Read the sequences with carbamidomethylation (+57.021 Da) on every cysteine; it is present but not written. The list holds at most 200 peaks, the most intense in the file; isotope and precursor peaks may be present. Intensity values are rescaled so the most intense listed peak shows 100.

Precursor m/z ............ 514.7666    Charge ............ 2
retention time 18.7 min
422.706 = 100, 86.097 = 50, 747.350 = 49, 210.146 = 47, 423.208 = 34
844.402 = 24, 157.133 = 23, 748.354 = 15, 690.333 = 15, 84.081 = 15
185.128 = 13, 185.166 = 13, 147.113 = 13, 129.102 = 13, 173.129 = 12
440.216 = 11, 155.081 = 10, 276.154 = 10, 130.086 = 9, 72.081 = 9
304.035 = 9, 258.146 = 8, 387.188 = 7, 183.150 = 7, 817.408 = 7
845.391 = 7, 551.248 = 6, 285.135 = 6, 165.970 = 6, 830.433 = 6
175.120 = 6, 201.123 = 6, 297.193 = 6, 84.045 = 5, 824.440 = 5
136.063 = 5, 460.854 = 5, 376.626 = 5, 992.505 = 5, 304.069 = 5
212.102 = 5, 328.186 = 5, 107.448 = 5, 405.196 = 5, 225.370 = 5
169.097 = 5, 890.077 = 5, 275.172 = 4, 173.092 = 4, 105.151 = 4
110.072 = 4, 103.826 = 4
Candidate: IAPGGLDEEK
Probability: 0.99
Also possible: none
Mods: none | Chemical formula: C44H73N11O17 | Calculated mass: 1027.5186 Da | Error: +0.1 ppm | Matched intensity: 66% | Protein: Transmembrane protein (TGME49_310790, A0A125YFW9) | Observed mass: 1027.519 Da | Specificity: one end was not made by the enzyme
Ions assigned:
y8^2+ 422.706
immonium L/I 86.097
y7 747.350
y8^2+ M+1 423.208
y8 844.402
a2 157.133
y7 M+1 748.354
y6 690.333
immonium K-NH3 84.081
b2 185.128
y1 147.113
y1-H2O 129.102
internal PGGLD 440.216
internal PG 155.081
y2 276.154
y1-NH3 130.086
y2-H2O 258.146
y3-H2O 387.188
immonium E-H2O 84.045
internal PGG 212.102
y3 405.196
internal AP 169.097

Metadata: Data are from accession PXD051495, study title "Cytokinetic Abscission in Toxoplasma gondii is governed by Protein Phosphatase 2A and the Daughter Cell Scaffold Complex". The sample was sourced from Toxoplasma gondii. Proteins were cut into peptides with trypsin. The data come from Q Exactive HF.